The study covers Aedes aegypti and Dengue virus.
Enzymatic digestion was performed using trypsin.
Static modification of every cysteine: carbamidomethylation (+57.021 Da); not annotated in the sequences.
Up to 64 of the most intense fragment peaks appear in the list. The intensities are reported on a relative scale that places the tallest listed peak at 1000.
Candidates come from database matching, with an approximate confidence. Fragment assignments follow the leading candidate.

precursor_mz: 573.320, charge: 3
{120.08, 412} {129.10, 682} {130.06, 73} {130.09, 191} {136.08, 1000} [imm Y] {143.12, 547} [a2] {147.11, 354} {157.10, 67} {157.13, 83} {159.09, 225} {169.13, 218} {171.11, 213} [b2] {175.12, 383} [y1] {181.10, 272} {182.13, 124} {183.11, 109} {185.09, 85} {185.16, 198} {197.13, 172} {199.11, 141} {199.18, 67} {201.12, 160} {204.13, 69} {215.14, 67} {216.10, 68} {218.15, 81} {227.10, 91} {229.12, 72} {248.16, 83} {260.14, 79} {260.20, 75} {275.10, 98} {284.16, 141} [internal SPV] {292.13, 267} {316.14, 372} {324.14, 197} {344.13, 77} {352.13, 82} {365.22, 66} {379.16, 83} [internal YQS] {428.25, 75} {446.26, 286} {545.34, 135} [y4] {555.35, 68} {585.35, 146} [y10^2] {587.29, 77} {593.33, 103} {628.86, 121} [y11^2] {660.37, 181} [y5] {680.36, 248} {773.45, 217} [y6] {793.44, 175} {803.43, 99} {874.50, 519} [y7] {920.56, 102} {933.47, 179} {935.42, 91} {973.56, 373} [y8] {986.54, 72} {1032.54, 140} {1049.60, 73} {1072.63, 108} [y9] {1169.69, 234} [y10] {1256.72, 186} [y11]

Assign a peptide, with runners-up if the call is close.
AVYQSPVVTLDELKR
Chance of being right: 99%

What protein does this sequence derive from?
Alpha-1,3-mannosyl-glycoprotein 2-beta-N-acetylglucosaminyltransferase (AaeL_AAEL002329, A0A1S4F1C8, Aedes aegypti), residues 380 to 394.

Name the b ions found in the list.
b2.